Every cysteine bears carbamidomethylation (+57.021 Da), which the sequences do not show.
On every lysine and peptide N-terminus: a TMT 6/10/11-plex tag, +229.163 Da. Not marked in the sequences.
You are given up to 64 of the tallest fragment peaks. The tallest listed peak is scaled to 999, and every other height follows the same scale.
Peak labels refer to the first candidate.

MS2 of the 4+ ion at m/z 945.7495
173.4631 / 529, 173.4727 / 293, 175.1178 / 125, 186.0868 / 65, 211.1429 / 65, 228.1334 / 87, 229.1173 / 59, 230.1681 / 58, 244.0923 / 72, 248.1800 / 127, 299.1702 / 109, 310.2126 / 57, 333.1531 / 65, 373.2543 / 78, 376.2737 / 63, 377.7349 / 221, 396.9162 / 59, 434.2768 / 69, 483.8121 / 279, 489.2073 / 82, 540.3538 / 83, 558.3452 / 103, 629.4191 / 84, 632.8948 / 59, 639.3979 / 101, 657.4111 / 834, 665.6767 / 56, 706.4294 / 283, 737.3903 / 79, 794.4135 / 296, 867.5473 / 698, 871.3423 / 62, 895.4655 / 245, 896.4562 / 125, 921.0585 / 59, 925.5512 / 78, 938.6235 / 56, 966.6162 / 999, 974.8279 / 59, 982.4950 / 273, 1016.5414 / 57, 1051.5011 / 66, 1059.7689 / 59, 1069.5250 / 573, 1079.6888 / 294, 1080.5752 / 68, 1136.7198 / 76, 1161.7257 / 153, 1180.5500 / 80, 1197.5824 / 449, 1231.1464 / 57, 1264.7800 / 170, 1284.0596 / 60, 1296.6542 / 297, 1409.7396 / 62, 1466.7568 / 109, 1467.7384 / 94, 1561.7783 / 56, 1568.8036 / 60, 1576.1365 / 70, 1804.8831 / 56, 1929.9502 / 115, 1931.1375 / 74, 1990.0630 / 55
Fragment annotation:
y1: 175.1178
y3: 373.2543
y6: 737.3903
y7: 794.4135
y8: 895.4655
y9: 982.4950
y10: 1069.5250
y11: 1197.5824
y12: 1296.6542
y13: 1409.7396
y14: 1466.7568
b3: 558.3452
b4: 657.4111
b6: 867.5473
b7: 966.6162
b9: 1136.7198
b10: 1264.7800
y11-NH3: 1180.5500
y17-H2O 2+: 896.4562
b4-H2O: 639.3979
a4: 629.4191
a7: 938.6235
internal GQ: 186.0868
internal PL: 211.1429
internal VQ: 228.1334
internal ID: 229.1173
internal DQ: 244.0923
internal IGQ: 299.1702
internal VPL: 310.2126
internal GQF: 333.1531
tag ion: 230.1681
Candidate peptides:
1. IQSVPLVIGQFMEAIDQNTGIVQSSTGSNYVVR - 0.99
Elemental formula: C163[13C]4H272N43[15N]O53S
Precursor error: -2.1 ppm
Share of listed intensity explained: 63%
Bond coverage: 17 of 32
Taxon: Chaetomium thermophilum
Observed mass: 3778.969 Da
Order taken from the database: I1-S3, P5-L6, I8-G9, F11-T19, S28-Y30

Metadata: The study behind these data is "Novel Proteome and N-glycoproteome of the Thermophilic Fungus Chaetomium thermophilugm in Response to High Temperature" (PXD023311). Sample from Thermochaetoides thermophila. Conditions of this sample: strain: CGMCC 3.17990; material: mycelium; medium: CCM medium; time: 3 days growth; temperature: 30, 50 and 55 °C mixed in one TMT set; fraction: 14. The protease used was trypsin. Setup: Q Exactive Plus, HCD.